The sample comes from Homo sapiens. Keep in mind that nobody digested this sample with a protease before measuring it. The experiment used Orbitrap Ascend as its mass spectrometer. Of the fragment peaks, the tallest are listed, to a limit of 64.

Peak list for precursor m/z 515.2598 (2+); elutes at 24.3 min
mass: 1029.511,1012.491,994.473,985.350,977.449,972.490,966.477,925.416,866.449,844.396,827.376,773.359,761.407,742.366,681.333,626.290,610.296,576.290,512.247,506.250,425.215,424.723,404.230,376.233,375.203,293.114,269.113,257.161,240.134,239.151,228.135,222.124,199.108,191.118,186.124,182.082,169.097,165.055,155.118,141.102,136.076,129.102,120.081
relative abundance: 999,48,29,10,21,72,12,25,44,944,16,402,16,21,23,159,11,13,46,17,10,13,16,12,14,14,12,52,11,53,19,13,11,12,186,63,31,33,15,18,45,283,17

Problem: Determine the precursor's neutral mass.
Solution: First m/z − 1.00728, then × 2: 1028.505 Da.

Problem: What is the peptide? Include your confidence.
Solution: GKAFNSRSY
Match confidence: strong

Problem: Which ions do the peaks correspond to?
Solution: immonium F at 120.081; immonium Y at 136.076; b2-NH3 at 169.097; y1 at 182.082; b2 at 186.124; b3-H2O at 239.151; b3-NH3 at 240.134; b3 at 257.161; y2 at 269.113; a4 at 376.233; b4 at 404.230; b8^2 at 424.723; y3 at 425.215; precursor-H2O^2 at 506.250; y4 at 512.247; y5 at 626.290; b7 at 761.407; y6 at 773.359; y7-NH3 at 827.376; y7 at 844.396; y8 at 972.490; precursor at 1029.511

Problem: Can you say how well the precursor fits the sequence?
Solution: The computed m/z is 515.2592; the error is therefore +1.1 ppm.

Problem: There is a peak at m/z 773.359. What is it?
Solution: The ion at m/z 773.359 is y6, corresponding to the last 6 residues (FNSRSY), charge 1+.

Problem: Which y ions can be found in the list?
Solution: y1, y2, y3, y4, y5, y6, y7 and y8.

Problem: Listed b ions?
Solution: b2, b3, b4, b7 and b8.